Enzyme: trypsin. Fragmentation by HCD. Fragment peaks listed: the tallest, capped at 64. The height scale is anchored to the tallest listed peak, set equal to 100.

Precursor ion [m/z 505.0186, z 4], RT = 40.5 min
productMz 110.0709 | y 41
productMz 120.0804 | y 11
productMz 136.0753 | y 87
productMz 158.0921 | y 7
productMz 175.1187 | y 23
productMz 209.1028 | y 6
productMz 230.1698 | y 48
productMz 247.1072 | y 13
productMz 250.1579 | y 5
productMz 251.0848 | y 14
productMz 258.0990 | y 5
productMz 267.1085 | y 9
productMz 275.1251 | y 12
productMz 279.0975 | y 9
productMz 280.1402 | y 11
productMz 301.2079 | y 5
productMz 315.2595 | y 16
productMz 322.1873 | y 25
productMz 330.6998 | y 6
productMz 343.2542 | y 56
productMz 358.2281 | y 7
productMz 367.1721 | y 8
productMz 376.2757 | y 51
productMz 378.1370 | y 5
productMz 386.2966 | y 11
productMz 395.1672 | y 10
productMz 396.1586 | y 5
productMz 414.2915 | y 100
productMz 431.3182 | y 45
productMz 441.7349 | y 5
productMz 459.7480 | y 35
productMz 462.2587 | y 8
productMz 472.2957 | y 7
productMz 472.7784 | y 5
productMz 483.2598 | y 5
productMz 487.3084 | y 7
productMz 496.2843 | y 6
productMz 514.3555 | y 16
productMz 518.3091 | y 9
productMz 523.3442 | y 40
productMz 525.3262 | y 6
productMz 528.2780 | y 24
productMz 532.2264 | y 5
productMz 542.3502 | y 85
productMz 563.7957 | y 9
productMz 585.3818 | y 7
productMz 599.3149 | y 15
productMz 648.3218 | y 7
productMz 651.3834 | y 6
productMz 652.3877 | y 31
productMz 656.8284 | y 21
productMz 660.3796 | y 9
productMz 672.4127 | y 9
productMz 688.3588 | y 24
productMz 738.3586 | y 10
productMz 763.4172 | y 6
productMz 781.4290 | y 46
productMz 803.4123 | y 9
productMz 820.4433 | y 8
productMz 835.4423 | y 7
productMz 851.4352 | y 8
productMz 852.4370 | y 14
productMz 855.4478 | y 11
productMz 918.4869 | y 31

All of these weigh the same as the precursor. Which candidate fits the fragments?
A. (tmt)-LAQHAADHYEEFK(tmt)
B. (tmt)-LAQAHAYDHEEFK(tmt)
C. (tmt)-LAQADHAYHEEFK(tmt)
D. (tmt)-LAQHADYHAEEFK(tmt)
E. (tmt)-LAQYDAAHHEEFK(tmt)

E fits best.

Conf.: very strong, 99%
Peak annotations: y1 at 376.2757, y2 at 523.3442, y3 at 652.3877, y4 at 781.4290, y5 at 918.4869, y5++ at 459.7480, y6++ at 528.2780, y7++ at 563.7957, y8++ at 599.3149, y9++ at 656.8284, y10++ at 738.3586, b1 at 343.2542, b2 at 414.2915, b3 at 542.3502, b5 at 820.4433, y4-H2O at 763.4172, b3-NH3 at 525.3262, b5-NH3 at 803.4123, a1 at 315.2595, a2 at 386.2966, a3 at 514.3555, AH internal at 209.1028, HE internal at 267.1085, HH internal at 275.1251, YD internal at 279.0975, AAH internal at 280.1402, DAAH internal at 395.1672, immonium H at 110.0709, immonium F at 120.0804, immonium Y at 136.0753, cleaved tag at 230.1698